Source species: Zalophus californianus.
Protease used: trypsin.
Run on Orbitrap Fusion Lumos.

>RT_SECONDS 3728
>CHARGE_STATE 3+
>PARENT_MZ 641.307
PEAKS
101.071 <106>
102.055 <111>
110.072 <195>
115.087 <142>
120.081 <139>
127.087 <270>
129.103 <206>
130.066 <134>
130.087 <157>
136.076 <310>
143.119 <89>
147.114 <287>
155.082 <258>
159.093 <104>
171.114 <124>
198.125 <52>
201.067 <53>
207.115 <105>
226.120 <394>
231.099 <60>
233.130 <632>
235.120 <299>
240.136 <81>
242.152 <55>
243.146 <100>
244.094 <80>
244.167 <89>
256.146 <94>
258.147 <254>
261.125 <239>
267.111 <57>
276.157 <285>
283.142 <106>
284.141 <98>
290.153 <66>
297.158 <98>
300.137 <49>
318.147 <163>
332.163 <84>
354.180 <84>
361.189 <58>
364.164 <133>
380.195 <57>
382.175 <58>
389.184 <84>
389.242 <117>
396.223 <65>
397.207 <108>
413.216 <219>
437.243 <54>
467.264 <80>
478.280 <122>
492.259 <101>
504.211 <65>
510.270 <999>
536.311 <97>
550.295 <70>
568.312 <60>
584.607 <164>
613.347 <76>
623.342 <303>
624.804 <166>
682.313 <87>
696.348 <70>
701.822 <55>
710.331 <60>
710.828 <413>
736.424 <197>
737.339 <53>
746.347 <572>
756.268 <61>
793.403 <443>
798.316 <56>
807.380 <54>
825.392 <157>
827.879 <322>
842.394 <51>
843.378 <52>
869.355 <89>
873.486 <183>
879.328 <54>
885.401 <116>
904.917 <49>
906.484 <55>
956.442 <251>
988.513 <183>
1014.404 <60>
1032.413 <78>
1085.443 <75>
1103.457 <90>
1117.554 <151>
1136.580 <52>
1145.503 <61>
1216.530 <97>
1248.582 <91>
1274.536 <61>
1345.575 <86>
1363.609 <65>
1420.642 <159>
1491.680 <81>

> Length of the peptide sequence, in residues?
Peptide length = 17 residues.

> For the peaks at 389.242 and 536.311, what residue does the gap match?
Observed 147.069, residue mass 147.068, matched to phenylalanine (F).

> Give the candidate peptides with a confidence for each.
LGPYAGDMEDHLSFLEK, 99%

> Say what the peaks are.
y13²⁺	746.35
y12²⁺	710.83
y14²⁺	827.88
imm Y	136.08
y5	623.34
y1	147.11
y2	276.16
y2-H2O	258.15
b4-H2O	413.22
y1-H2O	129.10
y6	736.42
imm H	110.07
y7	873.49
y8	988.51
y10²⁺	624.80
y15³⁺	584.61
GPY internal	318.15
y12	1420.64
y1-NH3	130.09
y9	1117.55
imm F	120.08
y2-NH3²⁺	130.07
b2	171.11
y3	389.24
imm E	102.06
y4	536.31
y10	1248.58
a2	143.12
y11²⁺	682.31
PYA internal	332.16
GPYA internal	389.18
y13	1491.68
AGD internal	244.09
y11	1363.61
PYAGD internal	504.21
y12-H2O²⁺	701.82
y7²⁺	437.24
y13-H2O²⁺	737.34
y16²⁺	904.92